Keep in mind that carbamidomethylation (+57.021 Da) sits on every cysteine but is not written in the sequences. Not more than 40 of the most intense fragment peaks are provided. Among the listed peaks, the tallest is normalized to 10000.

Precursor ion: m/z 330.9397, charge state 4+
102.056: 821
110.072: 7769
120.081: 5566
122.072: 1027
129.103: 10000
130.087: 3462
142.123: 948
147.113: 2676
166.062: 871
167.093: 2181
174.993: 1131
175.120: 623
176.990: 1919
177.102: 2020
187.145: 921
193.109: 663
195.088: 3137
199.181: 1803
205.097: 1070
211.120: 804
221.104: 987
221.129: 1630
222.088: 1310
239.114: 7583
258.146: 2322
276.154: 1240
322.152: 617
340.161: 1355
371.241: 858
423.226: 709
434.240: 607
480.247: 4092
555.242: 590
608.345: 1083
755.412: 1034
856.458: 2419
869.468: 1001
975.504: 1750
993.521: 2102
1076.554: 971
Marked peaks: y1 (147.113) | y2 (276.154) | y3 (423.226) | y4 (480.247) | y5 (608.345) | y6 (755.412) | y7 (856.458) | y8 (993.521) | y1-H2O (129.103) | y1-NH3 (130.087) | y2-H2O (258.146) | y8-H2O (975.504) | y9-H2O (1076.554) | a2 (199.181) | int. GF-CO (177.102) | int. GF (205.097) | int. TH-CO (211.120) | int. TH-H2O (221.104) | int. TH (239.114) | int. THT-H2O (322.152) | int. THT (340.161) | int. TFKG (434.240) | imm. E (102.056) | imm. H (110.072) | imm. F (120.081)
Proposed sequence: LITHTFKGFEK
Reliability: 99%
Other possibilities: none in contention
Chemical formula: C63H97N15O16; Monoisotopic mass: 1319.7238 Da; Error: +4.5 ppm; Source protein: NAD(P)-dependent alcohol dehydrogenase (adh, A0A0B7H1Q9); Location: 319-329

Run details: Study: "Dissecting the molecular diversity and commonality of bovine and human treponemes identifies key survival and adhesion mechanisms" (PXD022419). The sample was digested using trypsin. Instrument = Q Exactive.